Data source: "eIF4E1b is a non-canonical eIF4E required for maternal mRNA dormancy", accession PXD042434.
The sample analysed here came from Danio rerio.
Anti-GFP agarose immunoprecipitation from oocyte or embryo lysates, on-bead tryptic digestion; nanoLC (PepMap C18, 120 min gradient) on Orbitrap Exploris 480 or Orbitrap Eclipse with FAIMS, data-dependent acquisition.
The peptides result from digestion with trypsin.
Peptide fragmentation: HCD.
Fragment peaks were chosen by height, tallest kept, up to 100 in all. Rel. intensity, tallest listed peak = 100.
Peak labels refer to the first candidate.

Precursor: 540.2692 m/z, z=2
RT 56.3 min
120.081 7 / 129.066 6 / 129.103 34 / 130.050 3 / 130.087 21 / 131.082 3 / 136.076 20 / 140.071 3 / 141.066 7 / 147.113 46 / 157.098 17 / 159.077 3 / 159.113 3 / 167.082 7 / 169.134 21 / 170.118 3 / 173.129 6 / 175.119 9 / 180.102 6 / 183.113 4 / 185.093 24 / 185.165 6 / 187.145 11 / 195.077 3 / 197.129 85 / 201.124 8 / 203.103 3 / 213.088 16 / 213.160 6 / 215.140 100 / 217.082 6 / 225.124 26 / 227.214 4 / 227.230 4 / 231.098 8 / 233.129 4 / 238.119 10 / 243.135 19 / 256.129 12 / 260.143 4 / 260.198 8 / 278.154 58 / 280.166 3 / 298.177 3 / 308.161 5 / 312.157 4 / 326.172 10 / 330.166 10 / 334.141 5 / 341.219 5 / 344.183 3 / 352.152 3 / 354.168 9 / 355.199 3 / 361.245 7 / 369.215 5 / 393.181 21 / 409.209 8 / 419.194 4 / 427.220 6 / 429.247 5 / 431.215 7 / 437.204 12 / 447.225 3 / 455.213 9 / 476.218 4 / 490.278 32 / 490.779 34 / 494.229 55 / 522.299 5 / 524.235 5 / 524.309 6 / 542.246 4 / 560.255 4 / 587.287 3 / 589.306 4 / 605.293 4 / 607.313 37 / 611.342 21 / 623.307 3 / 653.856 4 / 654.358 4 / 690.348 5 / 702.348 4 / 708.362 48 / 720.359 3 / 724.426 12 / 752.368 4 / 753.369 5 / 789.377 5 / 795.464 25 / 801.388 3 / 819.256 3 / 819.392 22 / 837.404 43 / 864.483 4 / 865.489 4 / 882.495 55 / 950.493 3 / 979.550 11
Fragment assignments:
ion	m/z
y1-H2O	129.103
y1-NH3	130.087
y1	147.113
internal-ET-CO	203.103
internal-ET-H2O	213.088
a2	215.140
internal-TD	217.082
b2-H2O	225.124
internal-ET	231.098
b2	243.135
y2-H2O	260.143
y2	278.154
internal-LTD-H2O	312.157
internal-LTD	330.166
a3	344.183
b3-H2O	354.168
y3	393.181
internal-TLTD	431.215
b4-H2O	455.213
y4-H2O	476.218
y4	494.229
y5-H2O	589.306
y5	607.313
y6-H2O	690.348
y6	708.362
y7-H2O	819.392
y7	837.404
y8	950.493
Top candidate: ELETLTDMK
ID confidence: 99%
Molecular formula: C45H78N10O18S | Explained intensity: 48% | Bond coverage: 8 of 8 | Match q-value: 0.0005 | Taxon: Danio rerio | Order not fixed by the main ion series: none